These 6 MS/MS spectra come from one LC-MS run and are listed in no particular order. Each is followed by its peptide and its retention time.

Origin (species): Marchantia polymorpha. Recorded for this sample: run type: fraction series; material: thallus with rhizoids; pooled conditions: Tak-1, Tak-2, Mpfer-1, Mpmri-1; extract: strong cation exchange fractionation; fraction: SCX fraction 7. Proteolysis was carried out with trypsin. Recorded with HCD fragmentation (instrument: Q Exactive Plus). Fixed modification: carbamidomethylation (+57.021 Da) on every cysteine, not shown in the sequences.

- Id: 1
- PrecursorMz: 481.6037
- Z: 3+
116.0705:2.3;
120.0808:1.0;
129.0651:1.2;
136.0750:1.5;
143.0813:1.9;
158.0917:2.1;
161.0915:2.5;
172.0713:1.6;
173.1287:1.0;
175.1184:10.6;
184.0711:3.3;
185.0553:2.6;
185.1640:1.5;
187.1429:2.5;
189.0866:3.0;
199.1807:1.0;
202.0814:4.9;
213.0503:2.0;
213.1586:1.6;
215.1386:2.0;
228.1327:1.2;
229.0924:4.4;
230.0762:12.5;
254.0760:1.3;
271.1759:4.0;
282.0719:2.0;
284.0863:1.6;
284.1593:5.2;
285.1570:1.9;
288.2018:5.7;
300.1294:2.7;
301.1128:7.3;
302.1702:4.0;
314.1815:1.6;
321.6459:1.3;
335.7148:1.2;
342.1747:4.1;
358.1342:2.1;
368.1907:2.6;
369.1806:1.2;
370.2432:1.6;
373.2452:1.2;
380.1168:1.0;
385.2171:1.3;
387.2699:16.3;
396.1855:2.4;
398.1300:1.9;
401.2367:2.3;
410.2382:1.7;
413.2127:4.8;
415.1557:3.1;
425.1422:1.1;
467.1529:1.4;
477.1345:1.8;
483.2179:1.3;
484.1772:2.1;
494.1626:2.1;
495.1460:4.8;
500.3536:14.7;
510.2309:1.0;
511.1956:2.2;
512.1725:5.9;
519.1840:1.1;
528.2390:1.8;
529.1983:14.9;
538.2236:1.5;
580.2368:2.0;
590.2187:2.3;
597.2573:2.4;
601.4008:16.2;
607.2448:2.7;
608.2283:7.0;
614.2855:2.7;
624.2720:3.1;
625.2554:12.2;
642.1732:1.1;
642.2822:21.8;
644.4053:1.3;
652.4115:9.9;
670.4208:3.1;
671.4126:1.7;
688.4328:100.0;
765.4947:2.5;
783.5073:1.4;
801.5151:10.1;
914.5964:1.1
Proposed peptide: NDAGGNLISTLVLR
How sure: 99%
Peak identities:
m/z 129.0651: int. AG
m/z 158.0917: y1-NH3
m/z 161.0915: int. ST-CO
m/z 172.0713: int. GN
m/z 175.1184: y1
m/z 185.1640: int. LV-CO
m/z 187.1429: int. TL-CO
m/z 189.0866: int. ST
m/z 202.0814: a2
m/z 213.0503: b2-NH3
m/z 213.1586: int. LV
m/z 215.1386: int. TL
m/z 228.1327: int. NL
m/z 229.0924: int. GGN
m/z 230.0762: b2
m/z 271.1759: y2-NH3
m/z 284.0863: b3-NH3
m/z 284.1593: int. IST-H2O
m/z 285.1570: int. GNL
m/z 288.2018: y2
m/z 300.1294: int. AGGN
m/z 301.1128: b3
m/z 302.1702: int. IST
m/z 335.7148: y6-H2O 2+
m/z 342.1747: int. GGNL
m/z 358.1342: b4
m/z 370.2432: y3-NH3
m/z 387.2699: y3
m/z 398.1300: b5-NH3
m/z 401.2367: int. STLV
m/z 415.1557: b5
m/z 500.3536: y4
m/z 512.1725: b6-NH3
m/z 529.1983: b6
m/z 601.4008: y5
m/z 614.2855: a7
m/z 624.2720: b7-H2O
m/z 625.2554: b7-NH3
m/z 642.2822: b7
m/z 670.4208: y6-H2O
m/z 671.4126: y6-NH3
m/z 688.4328: y6
m/z 783.5073: y7-H2O
m/z 801.5151: y7
m/z 914.5964: y8
Eluted at 86.6 min

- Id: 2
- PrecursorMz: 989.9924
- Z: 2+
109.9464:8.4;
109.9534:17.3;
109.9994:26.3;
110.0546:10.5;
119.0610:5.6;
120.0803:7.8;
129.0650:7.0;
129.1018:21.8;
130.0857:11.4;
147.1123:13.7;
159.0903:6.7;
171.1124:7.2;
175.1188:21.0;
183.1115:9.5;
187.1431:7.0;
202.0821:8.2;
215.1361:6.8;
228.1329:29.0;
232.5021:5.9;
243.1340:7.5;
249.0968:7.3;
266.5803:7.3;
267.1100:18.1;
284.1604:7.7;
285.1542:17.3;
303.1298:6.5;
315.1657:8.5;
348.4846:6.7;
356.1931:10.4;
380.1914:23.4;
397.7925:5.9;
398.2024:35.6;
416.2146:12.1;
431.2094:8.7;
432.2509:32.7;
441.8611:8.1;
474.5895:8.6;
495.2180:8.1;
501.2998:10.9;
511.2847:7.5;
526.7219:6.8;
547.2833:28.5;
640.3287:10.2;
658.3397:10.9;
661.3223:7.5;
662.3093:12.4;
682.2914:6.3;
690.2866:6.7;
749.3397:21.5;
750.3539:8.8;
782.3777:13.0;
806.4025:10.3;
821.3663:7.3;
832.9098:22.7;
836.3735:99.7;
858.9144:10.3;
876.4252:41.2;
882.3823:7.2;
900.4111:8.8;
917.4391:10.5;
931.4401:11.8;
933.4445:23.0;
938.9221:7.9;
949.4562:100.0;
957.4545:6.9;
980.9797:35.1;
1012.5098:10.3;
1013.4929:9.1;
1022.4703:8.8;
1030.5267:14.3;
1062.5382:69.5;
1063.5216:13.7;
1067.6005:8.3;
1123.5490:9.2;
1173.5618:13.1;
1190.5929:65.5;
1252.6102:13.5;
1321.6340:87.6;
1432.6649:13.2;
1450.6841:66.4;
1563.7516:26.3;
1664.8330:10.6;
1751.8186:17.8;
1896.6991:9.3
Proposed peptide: LNSTLEMQILSSDDREK
How sure: 99%
Peak identities:
m/z 129.1018: y1-H2O
m/z 130.0857: y1-NH3
m/z 147.1123: y1
m/z 202.0821: int. NS
m/z 228.1329: b2
m/z 243.1340: int. LE
m/z 303.1298: int. NST
m/z 315.1657: b3
m/z 398.2024: b4-H2O
m/z 416.2146: b4
m/z 431.2094: int. STLE
m/z 432.2509: y3
m/z 511.2847: b5-H2O
m/z 547.2833: y4
m/z 640.3287: b6-H2O
m/z 658.3397: b6
m/z 661.3223: y11 2+
m/z 662.3093: y5
m/z 749.3397: y6
m/z 782.3777: y13 2+
m/z 832.9098: y14 2+
m/z 836.3735: y7
m/z 876.4252: y15 2+
m/z 900.4111: b8-NH3
m/z 917.4391: b8
m/z 931.4401: y8-H2O
m/z 933.4445: y16 2+
m/z 949.4562: y8
m/z 980.9797: prec-H2O 2+
m/z 1012.5098: b9-H2O
m/z 1013.4929: b9-NH3
m/z 1030.5267: b9
m/z 1062.5382: y9
m/z 1173.5618: y10-NH3
m/z 1190.5929: y10
m/z 1321.6340: y11
m/z 1432.6649: y12-H2O
m/z 1450.6841: y12
m/z 1563.7516: y13
m/z 1664.8330: y14
m/z 1751.8186: y15
Eluted at 74.4 min

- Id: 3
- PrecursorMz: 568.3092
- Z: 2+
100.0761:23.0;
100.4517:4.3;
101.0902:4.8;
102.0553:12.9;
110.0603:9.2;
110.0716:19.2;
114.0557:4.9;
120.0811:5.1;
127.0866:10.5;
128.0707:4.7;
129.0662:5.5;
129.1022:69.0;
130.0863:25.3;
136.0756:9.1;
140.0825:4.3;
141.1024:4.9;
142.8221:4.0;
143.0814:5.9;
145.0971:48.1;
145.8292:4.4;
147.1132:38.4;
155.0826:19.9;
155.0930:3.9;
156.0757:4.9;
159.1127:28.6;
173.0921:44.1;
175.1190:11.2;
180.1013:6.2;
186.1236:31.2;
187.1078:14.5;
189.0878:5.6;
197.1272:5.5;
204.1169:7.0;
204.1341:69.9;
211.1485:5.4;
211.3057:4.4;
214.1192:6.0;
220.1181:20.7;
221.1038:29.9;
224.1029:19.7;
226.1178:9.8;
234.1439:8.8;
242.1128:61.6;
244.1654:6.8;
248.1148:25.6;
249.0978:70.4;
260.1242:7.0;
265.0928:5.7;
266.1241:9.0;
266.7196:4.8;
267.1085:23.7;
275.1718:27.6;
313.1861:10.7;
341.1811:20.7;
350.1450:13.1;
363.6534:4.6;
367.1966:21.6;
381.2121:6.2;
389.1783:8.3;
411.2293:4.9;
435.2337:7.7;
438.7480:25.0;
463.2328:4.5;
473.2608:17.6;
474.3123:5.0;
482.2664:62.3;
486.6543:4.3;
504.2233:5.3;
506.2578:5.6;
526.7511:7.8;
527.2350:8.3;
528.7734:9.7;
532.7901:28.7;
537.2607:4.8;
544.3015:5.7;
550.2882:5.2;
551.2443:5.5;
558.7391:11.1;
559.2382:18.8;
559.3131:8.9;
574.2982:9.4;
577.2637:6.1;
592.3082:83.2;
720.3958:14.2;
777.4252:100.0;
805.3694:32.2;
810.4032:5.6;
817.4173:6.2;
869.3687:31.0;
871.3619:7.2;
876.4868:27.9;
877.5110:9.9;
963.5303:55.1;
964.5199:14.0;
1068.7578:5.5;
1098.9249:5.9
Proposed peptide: ATSVGKPQYGK
How sure: 99%
Peak identities:
m/z 129.1022: y1-H2O
m/z 130.0863: y1-NH3
m/z 136.0756: Imm-Y
m/z 145.0971: a2
m/z 147.1132: y1
m/z 155.0826: b2-H2O
m/z 173.0921: b2
m/z 186.1236: y2-H2O
m/z 187.1078: y2-NH3
m/z 189.0878: int. TS
m/z 204.1341: y2
m/z 226.1178: int. PQ
m/z 242.1128: b3-H2O
m/z 260.1242: b3
m/z 341.1811: b4-H2O
m/z 367.1966: y3
m/z 438.7480: y8 2+
m/z 473.2608: y9-H2O 2+
m/z 482.2664: y9 2+
m/z 532.7901: y10 2+
m/z 592.3082: y5
m/z 720.3958: y6
m/z 777.4252: y7
m/z 876.4868: y8
m/z 963.5303: y9
Eluted at 14.8 min

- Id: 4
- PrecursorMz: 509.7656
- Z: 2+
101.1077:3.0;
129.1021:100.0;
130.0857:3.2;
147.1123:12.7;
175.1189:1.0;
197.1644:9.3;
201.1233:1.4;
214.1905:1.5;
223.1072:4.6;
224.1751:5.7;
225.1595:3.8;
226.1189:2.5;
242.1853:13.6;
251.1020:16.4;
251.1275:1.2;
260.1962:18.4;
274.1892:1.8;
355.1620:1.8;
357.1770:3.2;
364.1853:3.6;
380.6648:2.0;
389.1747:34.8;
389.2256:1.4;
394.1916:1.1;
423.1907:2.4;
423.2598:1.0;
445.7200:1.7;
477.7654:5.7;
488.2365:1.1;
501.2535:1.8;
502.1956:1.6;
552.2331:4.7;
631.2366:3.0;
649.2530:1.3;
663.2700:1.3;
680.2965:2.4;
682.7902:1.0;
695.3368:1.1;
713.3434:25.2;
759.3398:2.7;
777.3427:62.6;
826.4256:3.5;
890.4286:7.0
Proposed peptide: KLPQEM[Oxidation]EK
How sure: 99%
Peak identities:
m/z 101.1077: a1
m/z 129.1021: y1-H2O
m/z 130.0857: y1-NH3
m/z 147.1123: y1
m/z 214.1905: a2
m/z 224.1751: b2-H2O
m/z 225.1595: b2-NH3
m/z 226.1189: int. PQ
m/z 242.1853: b2
m/z 355.1620: int. PQE
m/z 357.1770: y6-CH4SO 2+
m/z 380.6648: y6-NH3 2+
m/z 389.1747: y6 2+
m/z 423.1907: y3
m/z 445.7200: y7 2+
m/z 477.7654: prec-CH4SO 2+
m/z 488.2365: y4-CH4SO
m/z 501.2535: prec-NH3 2+
m/z 502.1956: int. PQEM[Oxidation]
m/z 552.2331: y4
m/z 631.2366: int. PQEM[Oxidation]E
m/z 663.2700: y5-NH3
m/z 680.2965: y5
m/z 713.3434: y6-CH4SO
m/z 759.3398: y6-H2O
m/z 777.3427: y6
m/z 826.4256: y7-CH4SO
m/z 890.4286: y7
Eluted at 8.4 min

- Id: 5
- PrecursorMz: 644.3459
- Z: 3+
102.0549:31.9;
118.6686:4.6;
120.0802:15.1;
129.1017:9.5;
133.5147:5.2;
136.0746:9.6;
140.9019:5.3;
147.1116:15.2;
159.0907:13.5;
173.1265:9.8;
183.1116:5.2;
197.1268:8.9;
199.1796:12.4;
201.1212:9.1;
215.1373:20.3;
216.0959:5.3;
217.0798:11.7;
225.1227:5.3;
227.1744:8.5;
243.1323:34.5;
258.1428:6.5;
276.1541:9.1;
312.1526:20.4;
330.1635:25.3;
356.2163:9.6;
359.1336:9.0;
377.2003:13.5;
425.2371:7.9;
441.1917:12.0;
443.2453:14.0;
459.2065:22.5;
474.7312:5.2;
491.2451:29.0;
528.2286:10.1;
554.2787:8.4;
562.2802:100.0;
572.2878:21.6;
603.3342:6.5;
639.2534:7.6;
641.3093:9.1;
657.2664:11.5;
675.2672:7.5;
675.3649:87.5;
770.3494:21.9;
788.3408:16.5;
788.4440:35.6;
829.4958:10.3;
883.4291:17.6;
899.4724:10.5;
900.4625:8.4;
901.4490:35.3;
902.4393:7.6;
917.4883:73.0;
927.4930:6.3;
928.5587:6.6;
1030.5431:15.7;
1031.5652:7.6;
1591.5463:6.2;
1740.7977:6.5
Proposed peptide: LSELESELIEILANTEK
How sure: 99%
Peak identities:
m/z 102.0549: Imm-E
m/z 129.1017: y1-H2O
m/z 147.1116: y1
m/z 173.1265: a2
m/z 183.1116: b2-H2O
m/z 199.1796: int. LI-CO
m/z 201.1212: b2
m/z 215.1373: int. EL-CO
m/z 216.0959: int. NT
m/z 217.0798: int. SE
m/z 225.1227: int. EL-H2O
m/z 227.1744: int. LI
m/z 243.1323: int. EL
m/z 258.1428: y2-H2O
m/z 276.1541: y2
m/z 312.1526: b3-H2O
m/z 330.1635: b3
m/z 356.2163: int. ELI
m/z 377.2003: y3
m/z 425.2371: b4-H2O
m/z 443.2453: b4
m/z 459.2065: int. SELE
m/z 491.2451: y4
m/z 554.2787: b5-H2O
m/z 562.2802: y5
m/z 572.2878: b5
m/z 641.3093: b6-H2O
m/z 675.3649: y6
m/z 770.3494: b7-H2O
m/z 788.4440: y7
m/z 883.4291: b8-H2O
m/z 899.4724: y8-H2O
m/z 900.4625: y8-NH3
m/z 901.4490: b8
m/z 917.4883: y8
Eluted at 99.0 min

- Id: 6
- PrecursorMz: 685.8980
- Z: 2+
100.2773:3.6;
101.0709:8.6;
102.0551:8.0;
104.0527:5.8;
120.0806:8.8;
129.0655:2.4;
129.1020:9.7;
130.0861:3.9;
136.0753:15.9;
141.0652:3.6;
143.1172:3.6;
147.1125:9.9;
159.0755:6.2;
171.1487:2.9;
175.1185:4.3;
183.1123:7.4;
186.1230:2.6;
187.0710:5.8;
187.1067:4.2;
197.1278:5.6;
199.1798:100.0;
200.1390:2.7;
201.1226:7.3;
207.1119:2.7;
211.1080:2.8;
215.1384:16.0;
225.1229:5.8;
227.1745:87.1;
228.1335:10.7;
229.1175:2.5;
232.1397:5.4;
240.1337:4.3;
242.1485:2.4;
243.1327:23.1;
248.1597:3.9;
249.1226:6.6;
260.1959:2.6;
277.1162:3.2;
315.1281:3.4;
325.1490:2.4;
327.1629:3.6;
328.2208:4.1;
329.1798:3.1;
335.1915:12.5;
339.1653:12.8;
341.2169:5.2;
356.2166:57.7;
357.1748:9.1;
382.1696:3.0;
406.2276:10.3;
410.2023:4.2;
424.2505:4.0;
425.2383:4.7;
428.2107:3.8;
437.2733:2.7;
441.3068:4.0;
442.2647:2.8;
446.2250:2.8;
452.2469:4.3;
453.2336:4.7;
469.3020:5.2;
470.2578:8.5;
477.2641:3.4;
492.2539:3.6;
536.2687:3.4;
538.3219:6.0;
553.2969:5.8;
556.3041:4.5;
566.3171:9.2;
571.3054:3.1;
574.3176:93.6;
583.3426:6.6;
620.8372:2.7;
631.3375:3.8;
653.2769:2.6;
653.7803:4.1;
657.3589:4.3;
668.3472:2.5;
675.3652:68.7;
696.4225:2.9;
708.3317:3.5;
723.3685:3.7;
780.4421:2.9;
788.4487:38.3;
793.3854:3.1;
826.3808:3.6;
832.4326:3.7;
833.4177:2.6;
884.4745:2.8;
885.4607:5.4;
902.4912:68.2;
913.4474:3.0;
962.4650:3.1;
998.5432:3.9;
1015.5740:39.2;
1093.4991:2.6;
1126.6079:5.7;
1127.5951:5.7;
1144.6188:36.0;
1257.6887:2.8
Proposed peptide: LLELNLTPAASTK
How sure: 99%
Peak identities:
m/z 102.0551: Imm-E
m/z 129.1020: y1-H2O
m/z 130.0861: y1-NH3
m/z 141.0652: int. AS-H2O
m/z 147.1125: y1
m/z 159.0755: int. AS
m/z 197.1278: int. LT-H2O
m/z 199.1798: a2
m/z 200.1390: int. LN-CO
m/z 215.1384: int. LT
m/z 225.1229: int. LE-H2O
m/z 227.1745: b2
m/z 228.1335: int. LN
m/z 240.1337: int. PAA
m/z 243.1327: int. LE
m/z 248.1597: y2
m/z 327.1629: int. PAAS
m/z 328.2208: a3
m/z 329.1798: y7-H2O 2+
m/z 335.1915: y3
m/z 339.1653: int. ELN-H2O
m/z 341.2169: int. LNL
m/z 356.2166: b3
m/z 357.1748: int. ELN
m/z 406.2276: y4
m/z 428.2107: int. PAAST
m/z 441.3068: a4
m/z 442.2647: int. LNLT
m/z 469.3020: b4
m/z 470.2578: int. LELN
m/z 477.2641: y5
m/z 556.3041: y6-H2O
m/z 566.3171: b5-NH3
m/z 574.3176: y6
m/z 583.3426: b5
m/z 620.8372: y12-NH3 2+
m/z 657.3589: y7-H2O
m/z 675.3652: y7
m/z 696.4225: b6
m/z 780.4421: b7-NH3
m/z 788.4487: y8
m/z 884.4745: y9-H2O
m/z 885.4607: y9-NH3
m/z 902.4912: y9
m/z 998.5432: y10-NH3
m/z 1015.5740: y10
m/z 1126.6079: y11-H2O
m/z 1127.5951: y11-NH3
m/z 1144.6188: y11
Eluted at 78.4 min